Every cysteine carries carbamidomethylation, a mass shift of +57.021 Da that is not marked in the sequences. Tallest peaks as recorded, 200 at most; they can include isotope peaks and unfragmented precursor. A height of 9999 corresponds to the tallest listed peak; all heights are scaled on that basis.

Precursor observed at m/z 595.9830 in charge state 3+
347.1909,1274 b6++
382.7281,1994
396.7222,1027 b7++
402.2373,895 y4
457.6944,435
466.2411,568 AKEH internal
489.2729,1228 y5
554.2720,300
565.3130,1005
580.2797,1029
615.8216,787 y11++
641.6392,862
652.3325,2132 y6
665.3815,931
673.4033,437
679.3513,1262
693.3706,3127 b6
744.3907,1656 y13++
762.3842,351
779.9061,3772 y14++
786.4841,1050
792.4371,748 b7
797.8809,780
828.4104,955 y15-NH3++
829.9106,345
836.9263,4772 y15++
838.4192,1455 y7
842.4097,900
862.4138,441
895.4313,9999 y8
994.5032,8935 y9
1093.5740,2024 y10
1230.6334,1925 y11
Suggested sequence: INAKEHVVGWYSTGPK
Conf.: high
Also possible: none
Modifications: none; Precursor error: +3.5 ppm; Explained intensity: 80%; Bond coverage: 11 of 15; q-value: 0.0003; Order not shown by the fragments: K4-E5, T13-K16

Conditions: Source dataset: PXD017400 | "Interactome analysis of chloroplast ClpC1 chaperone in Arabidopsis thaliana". Origin (species): Arabidopsis thaliana. Recorded for this sample: material: rosette leaf, StrepTactin affinity eluate. The protease here was trypsin. Instrument: Q Exactive.